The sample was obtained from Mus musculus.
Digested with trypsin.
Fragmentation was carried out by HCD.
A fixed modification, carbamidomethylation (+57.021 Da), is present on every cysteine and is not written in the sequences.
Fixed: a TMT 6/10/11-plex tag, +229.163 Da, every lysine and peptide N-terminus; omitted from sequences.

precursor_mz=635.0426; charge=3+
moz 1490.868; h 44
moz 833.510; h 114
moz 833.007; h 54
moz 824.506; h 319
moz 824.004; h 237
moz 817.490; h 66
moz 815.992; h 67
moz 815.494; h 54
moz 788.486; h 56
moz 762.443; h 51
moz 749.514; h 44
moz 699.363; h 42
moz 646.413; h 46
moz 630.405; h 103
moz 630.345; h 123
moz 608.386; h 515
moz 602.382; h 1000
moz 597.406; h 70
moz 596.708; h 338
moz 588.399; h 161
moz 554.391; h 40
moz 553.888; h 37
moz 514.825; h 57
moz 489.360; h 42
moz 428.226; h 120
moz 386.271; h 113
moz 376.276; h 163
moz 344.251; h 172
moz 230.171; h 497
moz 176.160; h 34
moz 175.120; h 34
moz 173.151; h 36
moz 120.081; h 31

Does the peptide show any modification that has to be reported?
Yes, it carries phosphorylation on S4.

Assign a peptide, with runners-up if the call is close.
REDS(+79.97)KLFLK
Est. probability: 99%

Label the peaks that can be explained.
F immonium at 120.08, tag ion at 230.17, y1 at 376.28, b1 at 386.27, y2 at 489.36, y5^2 at 553.89, y5^2 iso1 at 554.39, y6-H3PO4^2 at 588.40, precursor-H3PO4^3 at 602.38, b3 at 630.35, b4-H3PO4 at 699.36, y4 at 749.51

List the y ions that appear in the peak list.
y1, y2, y4 and y5.